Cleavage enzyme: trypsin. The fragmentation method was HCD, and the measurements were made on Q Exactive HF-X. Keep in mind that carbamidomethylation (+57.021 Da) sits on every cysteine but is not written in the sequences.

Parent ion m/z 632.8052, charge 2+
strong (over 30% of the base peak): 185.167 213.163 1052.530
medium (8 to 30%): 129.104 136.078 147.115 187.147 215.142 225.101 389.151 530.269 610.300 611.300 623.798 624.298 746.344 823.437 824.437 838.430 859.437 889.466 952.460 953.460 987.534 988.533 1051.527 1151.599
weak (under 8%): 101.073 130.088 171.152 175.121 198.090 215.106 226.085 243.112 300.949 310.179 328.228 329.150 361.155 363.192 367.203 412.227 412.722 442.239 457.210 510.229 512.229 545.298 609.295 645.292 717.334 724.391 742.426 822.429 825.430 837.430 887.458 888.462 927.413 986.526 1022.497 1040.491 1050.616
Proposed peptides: {"QNYLTDYGYK": "99%"}
Calculated mass: 1263.5772 Da | Mass error: +14.8 ppm | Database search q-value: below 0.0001 | Protein: GTPase Era (era, A0AAW8RC94) | Order not shown by the fragments: Q1-N2
Ion assignments: Imm-Y (136.08) | y6 (746.34) | b2-H2O (225.10) | y4 (530.27) | y1-H2O (129.10) | y1 (147.12) | parent-NH3 2+ (624.30) | parent-H2O 2+ (623.80) | b3-NH3 (389.15) | y7 (859.44) | y8 (1022.50) | b2-NH3 (226.09) | y1-NH3 (130.09) | y3 (367.20) | b2 (243.11) | y2 (310.18) | y5 (645.29) | a1 (101.07) | b6-H2O (717.33)
Probably mixed in: IVVDNIVM(+15.99)SEK/2 at m/z 631.85, with b2 (213.16) | y3 (363.19) | y4 (510.23) | y5 (609.30) | b9 (987.53)